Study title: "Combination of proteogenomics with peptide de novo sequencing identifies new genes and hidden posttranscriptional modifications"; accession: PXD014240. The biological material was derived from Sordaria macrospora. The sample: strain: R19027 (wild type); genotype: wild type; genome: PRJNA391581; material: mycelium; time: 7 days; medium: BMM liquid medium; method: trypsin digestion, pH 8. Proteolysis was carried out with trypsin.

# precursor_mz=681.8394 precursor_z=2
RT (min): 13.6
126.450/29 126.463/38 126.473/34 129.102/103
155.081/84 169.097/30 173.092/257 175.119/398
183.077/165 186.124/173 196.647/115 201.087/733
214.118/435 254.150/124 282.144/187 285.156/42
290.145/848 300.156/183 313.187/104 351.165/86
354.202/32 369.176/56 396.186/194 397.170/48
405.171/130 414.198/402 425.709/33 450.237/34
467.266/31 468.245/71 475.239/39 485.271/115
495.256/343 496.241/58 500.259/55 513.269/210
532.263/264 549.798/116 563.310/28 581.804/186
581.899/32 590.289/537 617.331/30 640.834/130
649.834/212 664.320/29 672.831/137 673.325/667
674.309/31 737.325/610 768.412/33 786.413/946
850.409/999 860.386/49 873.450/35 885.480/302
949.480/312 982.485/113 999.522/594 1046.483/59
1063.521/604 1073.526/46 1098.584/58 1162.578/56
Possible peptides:
- EAVNVIM(ox)GKDDR (99%)
Modifications: oxidation on M7
Theoretical neutral mass: 1361.6609 Da
Precursor error: +2.4 ppm
Explained intensity: 89%
Cleavages seen: 9 of 11
From protein: Phospho-2-dehydro-3-deoxyheptonate aldolase (SMACR_03269, A0A8S9A1B4)
Residues the ladder does not order: E1-A2, G8-K9
Peaks accounted for:
173.092,a2
175.119,y1
183.077,b2-H2O
186.124,int(GK)
201.087,b2
214.118,int(VN)
282.144,b3-H2O
285.156,int(AVN)
290.145,y2
300.156,b3
313.187,int(VNV)
396.186,b4-H2O
397.170,b4-NH3
405.171,y3
414.198,b4
425.709,y7^2
475.239,y8^2
485.271,a5
495.256,b5-H2O
496.241,b5-NH3
513.269,b5
532.263,y9^2
549.798,y10-CH4SO^2
581.804,y10^2
590.289,y5
649.834,parent-CH4SO^2
672.831,parent-H2O^2
673.325,parent-NH3^2
737.325,y6
786.413,y7-CH4SO
850.409,y7
885.480,y8-CH4SO
949.480,y8
999.522,y9-CH4SO
1046.483,y9-NH3
1063.521,y9
1073.526,b10
1098.584,y10-CH4SO
1162.578,y10